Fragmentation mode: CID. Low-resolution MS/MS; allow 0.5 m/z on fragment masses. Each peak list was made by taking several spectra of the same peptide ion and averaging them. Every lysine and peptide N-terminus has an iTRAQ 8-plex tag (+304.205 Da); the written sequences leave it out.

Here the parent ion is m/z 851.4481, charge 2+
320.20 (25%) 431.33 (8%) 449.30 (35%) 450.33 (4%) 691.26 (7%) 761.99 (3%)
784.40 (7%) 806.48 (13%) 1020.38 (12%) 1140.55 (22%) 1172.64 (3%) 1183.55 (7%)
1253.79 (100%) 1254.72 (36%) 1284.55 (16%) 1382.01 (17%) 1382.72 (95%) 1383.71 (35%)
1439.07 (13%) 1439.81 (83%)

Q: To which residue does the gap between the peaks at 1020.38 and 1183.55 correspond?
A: gap=163.17; residue=tyrosine (Y); residue mass=163.06

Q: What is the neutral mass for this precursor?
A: 1700.882 Da, calculated as (m/z − 1.00728) × 2.

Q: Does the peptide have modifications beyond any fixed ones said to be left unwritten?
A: No modifications to list.

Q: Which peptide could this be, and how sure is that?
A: LTYTLDEIEGPF
Conf.: firm, 99%

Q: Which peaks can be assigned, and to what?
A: 320.20: y3, 431.33: y4-18, 449.30: y4, 450.33: y4 iso1, 691.26: y6, 806.48: y7, 1020.38: y9, 1140.55: b7, 1183.55: y10, 1253.79: b8, 1254.72: b8 iso1, 1284.55: y11, 1382.72: b9, 1383.71: b9 iso1, 1439.81: b10

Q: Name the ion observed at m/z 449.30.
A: The identity of the m/z 449.30 peak is y4: the last 4 residues (EGPF), charge 1+.

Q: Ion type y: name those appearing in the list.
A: y3, y4, y6, y7, y9, y10 and y11.

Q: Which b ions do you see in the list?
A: b7, b8, b9 and b10.

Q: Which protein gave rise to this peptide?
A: Oxygen-evolving enhancer protein 1-1, chloroplastic (PSBO1, P23321), residues 167 to 178; number of other genes with the same peptide: 1.